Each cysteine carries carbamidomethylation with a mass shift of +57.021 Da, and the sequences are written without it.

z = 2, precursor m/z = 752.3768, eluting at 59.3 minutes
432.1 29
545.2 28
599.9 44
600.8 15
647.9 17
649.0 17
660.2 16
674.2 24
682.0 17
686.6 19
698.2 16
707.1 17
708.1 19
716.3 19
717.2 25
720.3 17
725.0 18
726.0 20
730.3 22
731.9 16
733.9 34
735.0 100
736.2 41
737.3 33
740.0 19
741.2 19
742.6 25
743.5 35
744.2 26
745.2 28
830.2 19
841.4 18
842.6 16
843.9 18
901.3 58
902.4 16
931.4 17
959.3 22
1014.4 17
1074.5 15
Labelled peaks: 432.1 (y3) | 674.2 (y5) | 745.2 (y6) | 1074.5 (y9) | 830.2 (b8) | 545.2 (y4 or b5) | 959.3 (b9 or y8) | 743.5 (p-H2O(2+))
Shortlist:
  GQIMDTLAEIQER	confident
Modified residues: none; Monoisotopic mass: 1502.7399 Da; Mass error: -0.6 ppm; Explained intensity: 20%; Precursor neutral mass: 1502.739 Da

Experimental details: The digestion used trypsin. Fragmentation = CID. Fragments were measured at unit resolution, so match them within 0.5 m/z.